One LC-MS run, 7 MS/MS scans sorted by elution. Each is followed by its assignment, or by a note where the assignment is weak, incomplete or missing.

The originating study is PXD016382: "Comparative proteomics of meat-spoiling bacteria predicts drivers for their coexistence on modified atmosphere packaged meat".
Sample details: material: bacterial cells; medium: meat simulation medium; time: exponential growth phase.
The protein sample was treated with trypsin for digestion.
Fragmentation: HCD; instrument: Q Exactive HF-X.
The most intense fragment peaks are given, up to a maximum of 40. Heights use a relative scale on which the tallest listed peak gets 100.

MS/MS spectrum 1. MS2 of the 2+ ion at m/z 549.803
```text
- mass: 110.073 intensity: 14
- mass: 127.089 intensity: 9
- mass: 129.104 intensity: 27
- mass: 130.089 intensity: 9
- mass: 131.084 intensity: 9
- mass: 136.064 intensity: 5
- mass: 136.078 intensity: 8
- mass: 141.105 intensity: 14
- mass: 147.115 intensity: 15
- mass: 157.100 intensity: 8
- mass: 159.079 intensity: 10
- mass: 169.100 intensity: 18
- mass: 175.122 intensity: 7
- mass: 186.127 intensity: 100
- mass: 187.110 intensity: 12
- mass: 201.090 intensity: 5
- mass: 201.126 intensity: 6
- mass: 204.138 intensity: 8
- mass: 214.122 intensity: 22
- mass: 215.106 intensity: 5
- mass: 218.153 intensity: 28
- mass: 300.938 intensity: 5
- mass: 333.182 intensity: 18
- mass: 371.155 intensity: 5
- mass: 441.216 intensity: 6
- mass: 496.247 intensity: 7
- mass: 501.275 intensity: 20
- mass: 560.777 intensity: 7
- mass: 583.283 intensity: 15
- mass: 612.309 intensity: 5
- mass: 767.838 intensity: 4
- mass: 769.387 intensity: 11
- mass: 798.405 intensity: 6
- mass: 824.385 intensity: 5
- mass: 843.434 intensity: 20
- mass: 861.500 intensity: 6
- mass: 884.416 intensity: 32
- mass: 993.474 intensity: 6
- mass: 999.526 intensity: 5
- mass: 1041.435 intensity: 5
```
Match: VGVN(deam)VQPEQK, probability 0.90; else VGVNVQ(deam)PEQK, probability 0.10
The site of the modification is ambiguous.
PTMs: deamidation on N4; Theoretical neutral mass: 1097.5717 Da; Explained intensity: 21%; Observed mass: 1097.591 Da; Order not fixed by the main ion series: N4-Q6, P7-Q9
Peak labels, taking the likeliest candidate:
y(1)	147.12
y(4)	501.28
y(7)	843.43
y(9)	999.53
b(2)	157.10
y(1)-NH3	130.09
y(5)-NH3	612.31
a(2)	129.10

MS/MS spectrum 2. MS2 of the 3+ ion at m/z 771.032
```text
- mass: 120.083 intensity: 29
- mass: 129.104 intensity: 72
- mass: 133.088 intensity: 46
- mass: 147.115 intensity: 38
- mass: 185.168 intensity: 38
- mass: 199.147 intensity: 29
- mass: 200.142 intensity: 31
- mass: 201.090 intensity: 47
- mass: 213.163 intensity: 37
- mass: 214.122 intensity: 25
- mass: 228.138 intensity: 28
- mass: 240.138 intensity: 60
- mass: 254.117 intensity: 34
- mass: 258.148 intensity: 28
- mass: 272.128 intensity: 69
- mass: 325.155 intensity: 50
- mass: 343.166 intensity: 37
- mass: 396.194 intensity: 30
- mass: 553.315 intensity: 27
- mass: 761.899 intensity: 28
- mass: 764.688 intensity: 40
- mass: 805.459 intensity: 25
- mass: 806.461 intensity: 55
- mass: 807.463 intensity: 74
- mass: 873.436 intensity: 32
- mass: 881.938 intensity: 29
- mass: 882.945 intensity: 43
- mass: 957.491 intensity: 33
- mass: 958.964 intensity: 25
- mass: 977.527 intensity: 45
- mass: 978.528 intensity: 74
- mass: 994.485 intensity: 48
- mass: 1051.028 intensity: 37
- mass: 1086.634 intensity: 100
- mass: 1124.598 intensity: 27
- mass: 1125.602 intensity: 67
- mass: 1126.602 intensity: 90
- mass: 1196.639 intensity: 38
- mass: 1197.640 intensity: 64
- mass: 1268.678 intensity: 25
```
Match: QTMTSNDFTDRDVFGYAVDK isolated at M+1, probability 0.40
Observed mass: 2310.074 Da (M+1 peak)
Peak labels:
y(1)	147.12
parent-H2O+++	764.69
immonium F	120.08

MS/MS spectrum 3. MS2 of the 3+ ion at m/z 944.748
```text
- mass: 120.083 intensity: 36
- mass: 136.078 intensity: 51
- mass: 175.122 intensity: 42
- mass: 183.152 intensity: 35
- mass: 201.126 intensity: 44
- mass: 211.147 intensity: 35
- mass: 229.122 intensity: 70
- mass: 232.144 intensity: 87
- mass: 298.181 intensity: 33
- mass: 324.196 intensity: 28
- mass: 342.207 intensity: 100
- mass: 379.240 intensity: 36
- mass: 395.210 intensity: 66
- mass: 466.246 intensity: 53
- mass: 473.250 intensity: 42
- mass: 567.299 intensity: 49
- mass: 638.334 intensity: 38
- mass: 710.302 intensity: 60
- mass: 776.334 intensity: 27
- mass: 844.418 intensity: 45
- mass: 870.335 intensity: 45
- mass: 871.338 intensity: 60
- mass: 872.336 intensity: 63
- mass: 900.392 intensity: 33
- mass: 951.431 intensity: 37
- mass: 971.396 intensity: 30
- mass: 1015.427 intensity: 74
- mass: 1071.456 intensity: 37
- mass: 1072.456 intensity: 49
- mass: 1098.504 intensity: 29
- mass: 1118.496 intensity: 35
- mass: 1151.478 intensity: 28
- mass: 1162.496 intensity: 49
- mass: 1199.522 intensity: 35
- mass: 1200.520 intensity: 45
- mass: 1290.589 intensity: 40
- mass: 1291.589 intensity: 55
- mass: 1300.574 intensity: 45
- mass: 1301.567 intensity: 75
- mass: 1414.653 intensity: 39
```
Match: DAYSFHAETESLDTTFDDM(ox)ATAYGR isolated at M+2, probability 0.90
PTMs: oxidation on M19; Theoretical neutral mass: 2829.1712 Da; Explained intensity: 36%; Observed mass: 2831.222 Da (M+2 peak); Order not fixed by the main ion series: D1-E10, S11-T15, D18-M19
Peak labels:
y(1)	175.12
y(2)	232.14
y(3)	395.21
y(4)	466.25
y(5)	567.30
y(6)	638.33
y(8)	900.39
y(9)	1015.43
y(10)	1162.50
b(10)	1151.48
y(9)-CH4SO	951.43
y(10)-CH4SO	1098.50
immonium F	120.08
immonium Y	136.08

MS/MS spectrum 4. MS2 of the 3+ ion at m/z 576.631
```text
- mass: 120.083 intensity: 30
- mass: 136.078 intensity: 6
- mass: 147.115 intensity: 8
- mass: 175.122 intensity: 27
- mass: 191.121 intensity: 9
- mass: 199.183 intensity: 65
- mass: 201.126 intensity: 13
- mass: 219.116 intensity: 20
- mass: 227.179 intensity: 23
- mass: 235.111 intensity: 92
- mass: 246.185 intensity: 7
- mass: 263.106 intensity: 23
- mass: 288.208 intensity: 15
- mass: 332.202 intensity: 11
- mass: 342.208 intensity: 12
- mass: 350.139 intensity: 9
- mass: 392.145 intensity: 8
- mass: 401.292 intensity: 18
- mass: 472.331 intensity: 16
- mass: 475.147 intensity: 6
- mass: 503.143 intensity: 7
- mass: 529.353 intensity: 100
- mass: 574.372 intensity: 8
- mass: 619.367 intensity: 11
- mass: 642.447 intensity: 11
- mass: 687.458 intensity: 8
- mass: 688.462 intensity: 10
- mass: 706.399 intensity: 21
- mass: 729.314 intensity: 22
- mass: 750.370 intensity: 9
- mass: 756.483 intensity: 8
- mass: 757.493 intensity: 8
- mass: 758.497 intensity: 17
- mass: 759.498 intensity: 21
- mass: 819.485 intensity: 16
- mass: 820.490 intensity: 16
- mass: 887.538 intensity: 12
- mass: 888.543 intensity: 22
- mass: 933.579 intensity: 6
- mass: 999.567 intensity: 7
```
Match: LLDYAEAGDNIGALLR + an aluminium ion in place of three protons (+23.958 Da) (site open), probability 0.90
Observed mass: 1726.871 Da
Peak labels:
y(1)	175.12
y(2)	288.21
y(3)	401.29
y(4)	472.33
y(5)	529.35
y(7)	756.48
y(10)	999.57
b(2)	227.18
b(3)	342.21
b(6)	729.31
a(2)	199.18
int YA	235.11
int DYA	350.14
int DYAE(al)	503.14
immonium Y	136.08

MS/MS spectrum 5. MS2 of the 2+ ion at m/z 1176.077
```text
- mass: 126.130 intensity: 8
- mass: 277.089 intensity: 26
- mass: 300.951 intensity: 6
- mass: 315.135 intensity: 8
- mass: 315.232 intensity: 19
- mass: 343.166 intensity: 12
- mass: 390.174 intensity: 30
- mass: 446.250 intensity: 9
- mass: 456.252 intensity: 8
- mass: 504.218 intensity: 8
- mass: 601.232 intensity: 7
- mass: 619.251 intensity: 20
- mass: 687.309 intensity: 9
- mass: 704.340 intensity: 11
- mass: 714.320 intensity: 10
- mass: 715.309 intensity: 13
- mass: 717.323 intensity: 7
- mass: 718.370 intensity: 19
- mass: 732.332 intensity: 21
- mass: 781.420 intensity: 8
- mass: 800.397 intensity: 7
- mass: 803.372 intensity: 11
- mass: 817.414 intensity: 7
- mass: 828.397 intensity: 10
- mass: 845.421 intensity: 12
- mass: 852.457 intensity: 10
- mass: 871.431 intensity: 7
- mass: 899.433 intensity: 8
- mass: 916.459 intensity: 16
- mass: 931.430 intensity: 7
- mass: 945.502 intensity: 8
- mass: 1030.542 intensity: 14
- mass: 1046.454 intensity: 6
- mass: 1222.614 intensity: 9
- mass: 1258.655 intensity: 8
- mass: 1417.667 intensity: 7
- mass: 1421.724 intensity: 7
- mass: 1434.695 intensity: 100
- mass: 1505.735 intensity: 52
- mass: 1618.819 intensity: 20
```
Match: M(ox)ELNDLLAPDNYNIVDDIEK isolated at M+1, probability 0.99
PTMs: oxidation on M1; Theoretical neutral mass: 2349.1046 Da; Explained intensity: 76%; Observed mass: 2350.139 Da (M+1 peak); Order not fixed by the main ion series: M1-E2, P9-D10, N11-Y12, N13-I14, V15-K20
Peak labels:
y(6)	718.37
y(8)	945.50
y(10)	1222.61
y(12)	1434.70
y(13)	1505.74
y(14)	1618.82
b(2)	277.09
b(3)	390.17
b(4)	504.22
b(5)	619.25
b(6)	732.33
b(7)	845.42
b(8)	916.46
y(12)-NH3	1417.67
b(5)-H2O	601.23
b(6)-H2O	714.32
b(6)-NH3	715.31
b(7)-CH4SO	781.42
b(7)-NH3	828.40
b(8)-CH4SO	852.46
b(8)-NH3	899.43
a(6)	704.34
int LND	343.17
int LNDL	456.25

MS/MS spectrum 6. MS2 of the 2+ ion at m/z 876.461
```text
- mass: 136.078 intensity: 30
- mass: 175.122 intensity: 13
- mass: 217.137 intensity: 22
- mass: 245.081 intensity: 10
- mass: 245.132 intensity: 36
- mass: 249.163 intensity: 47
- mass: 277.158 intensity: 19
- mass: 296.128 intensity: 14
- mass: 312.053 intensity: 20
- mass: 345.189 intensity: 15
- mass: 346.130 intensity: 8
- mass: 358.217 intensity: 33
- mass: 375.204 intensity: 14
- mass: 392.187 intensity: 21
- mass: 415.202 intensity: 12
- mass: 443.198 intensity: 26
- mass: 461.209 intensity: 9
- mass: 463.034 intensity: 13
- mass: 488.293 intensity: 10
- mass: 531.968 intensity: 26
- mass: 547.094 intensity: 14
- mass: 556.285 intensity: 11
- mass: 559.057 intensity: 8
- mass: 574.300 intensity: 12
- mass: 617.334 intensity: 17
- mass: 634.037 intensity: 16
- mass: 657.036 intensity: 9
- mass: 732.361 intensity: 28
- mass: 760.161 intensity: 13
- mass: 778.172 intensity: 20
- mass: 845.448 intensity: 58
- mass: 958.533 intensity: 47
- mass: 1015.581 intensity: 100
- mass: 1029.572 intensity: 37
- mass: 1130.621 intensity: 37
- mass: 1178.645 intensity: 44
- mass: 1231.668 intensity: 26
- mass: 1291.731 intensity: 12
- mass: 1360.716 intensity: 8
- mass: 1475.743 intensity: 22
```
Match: LYDETTAILDEIAER, probability 0.90
PTMs: none; Theoretical neutral mass: 1750.8625 Da; Explained intensity: 48%; Observed mass: 1750.907 Da; Specificity: one end was not made by the enzyme; Order not fixed by the main ion series: L1-Y2, A13-E14
Peak labels:
y(1)	175.12
y(3)	375.20
y(4)	488.29
y(5)	617.33
y(6)	732.36
y(7)	845.45
y(8)	958.53
y(9)	1029.57
y(10)	1130.62
y(11)	1231.67
y(12)	1360.72
y(13)	1475.74
b(2)	277.16
b(3)	392.19
a(2)	249.16
int DE	245.08
int DET	346.13
immonium Y	136.08

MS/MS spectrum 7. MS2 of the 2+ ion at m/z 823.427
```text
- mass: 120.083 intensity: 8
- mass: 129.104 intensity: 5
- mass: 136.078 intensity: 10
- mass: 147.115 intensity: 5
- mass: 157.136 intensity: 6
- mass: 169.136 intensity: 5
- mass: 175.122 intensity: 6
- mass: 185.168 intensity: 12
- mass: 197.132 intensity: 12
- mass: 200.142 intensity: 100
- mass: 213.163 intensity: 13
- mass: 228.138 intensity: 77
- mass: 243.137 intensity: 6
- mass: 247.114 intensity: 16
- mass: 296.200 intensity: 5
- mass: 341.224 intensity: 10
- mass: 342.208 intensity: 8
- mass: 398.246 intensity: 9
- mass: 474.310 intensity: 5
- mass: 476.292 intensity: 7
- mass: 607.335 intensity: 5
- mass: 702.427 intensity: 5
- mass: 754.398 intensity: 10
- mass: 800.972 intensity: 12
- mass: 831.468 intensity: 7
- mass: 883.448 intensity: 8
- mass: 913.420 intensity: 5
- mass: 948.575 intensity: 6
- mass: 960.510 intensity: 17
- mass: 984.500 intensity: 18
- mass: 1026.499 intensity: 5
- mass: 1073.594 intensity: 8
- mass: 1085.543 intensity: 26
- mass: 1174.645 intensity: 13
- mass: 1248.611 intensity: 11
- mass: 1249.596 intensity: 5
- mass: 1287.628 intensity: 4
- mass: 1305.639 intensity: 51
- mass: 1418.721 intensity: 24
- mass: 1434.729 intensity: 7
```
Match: (cam)-GLIGYTTEFMSLTR, probability 0.70
Observed mass: 1644.839 Da
Peak labels:
y(1)	175.12
y(4)	476.29
y(5)	607.34
y(6)	754.40
y(7)	883.45
y(8)	984.50
y(9)	1085.54
y(10)	1248.61
y(11)	1305.64
y(12)	1418.72
b(2)	228.14
b(3)	341.22
b(4)	398.25
y(11)-H2O	1287.63
a(2)	200.14
immonium F	120.08
immonium Y	136.08